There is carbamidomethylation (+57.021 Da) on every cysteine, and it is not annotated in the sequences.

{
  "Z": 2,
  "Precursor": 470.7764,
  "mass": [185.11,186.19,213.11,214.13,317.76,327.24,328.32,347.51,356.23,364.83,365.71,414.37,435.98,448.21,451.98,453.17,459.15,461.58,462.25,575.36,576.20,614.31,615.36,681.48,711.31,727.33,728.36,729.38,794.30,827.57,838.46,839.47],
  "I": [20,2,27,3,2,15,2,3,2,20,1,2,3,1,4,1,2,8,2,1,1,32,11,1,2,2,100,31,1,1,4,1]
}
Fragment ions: 614.31 is y5; 728.36 is y6 +N; 364.83 is y6(2+); 414.37 is y7(2+) +V; 213.11 is b2 +LV; 327.24 is b3 +N; 711.31 is y6-NH3; 185.11 is a2; 461.58 is p-H2O(2+); 615.36 is y5 iso1; 729.38 is y6 iso1
Sequences that fit:
1. LVNPEQIK, 99%
Chemical formula: C42H73N11O13; Theoretical neutral mass: 939.5389 Da; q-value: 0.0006; Order not shown by the fragments: P4-K8

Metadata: The sample analysed here came from Magallana gigas. Enzyme used for proteolysis: trypsin. Fragments were measured at unit resolution, so match them within 0.5 m/z.